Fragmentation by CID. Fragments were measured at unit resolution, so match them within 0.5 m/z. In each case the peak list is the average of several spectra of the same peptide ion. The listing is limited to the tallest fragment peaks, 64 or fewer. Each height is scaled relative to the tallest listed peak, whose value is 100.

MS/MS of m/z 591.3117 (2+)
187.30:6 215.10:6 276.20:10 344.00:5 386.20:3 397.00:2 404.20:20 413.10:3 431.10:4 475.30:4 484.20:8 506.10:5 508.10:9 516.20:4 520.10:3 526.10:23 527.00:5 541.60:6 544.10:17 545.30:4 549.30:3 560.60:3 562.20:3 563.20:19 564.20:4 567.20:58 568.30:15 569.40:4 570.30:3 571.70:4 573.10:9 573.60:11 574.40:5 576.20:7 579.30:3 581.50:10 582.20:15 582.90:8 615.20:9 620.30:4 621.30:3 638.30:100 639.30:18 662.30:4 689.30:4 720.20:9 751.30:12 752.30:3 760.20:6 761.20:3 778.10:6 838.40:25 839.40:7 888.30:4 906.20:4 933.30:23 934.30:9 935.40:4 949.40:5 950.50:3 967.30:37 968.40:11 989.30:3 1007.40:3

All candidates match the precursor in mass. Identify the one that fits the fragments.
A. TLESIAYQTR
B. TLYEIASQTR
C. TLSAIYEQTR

Option A.

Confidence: 99%
Peaks accounted for: 276.20 (y2); 404.20 (y3); 567.20 (y4); 638.30 (y5); 751.30 (y6); 838.40 (y7); 967.30 (y8); 215.10 (b2); 344.00 (b3); 431.10 (b4); 544.10 (b5); 615.20 (b6); 1007.40 (b9); 386.20 (y3-H2O); 620.30 (y5-H2O); 949.40 (y8-H2O); 413.10 (b4-H2O); 526.10 (b5-H2O); 760.20 (b7-H2O); 888.30 (b8-H2O); 989.30 (b9-H2O); 582.20 (precursor-H2O++); 527.00 (b5-H2O 13C); 568.30 (y4 13C); 639.30 (y5 13C); 752.30 (y6 13C); 761.20 (b7-H2O 13C); 839.40 (y7 13C); 968.40 (y8 13C)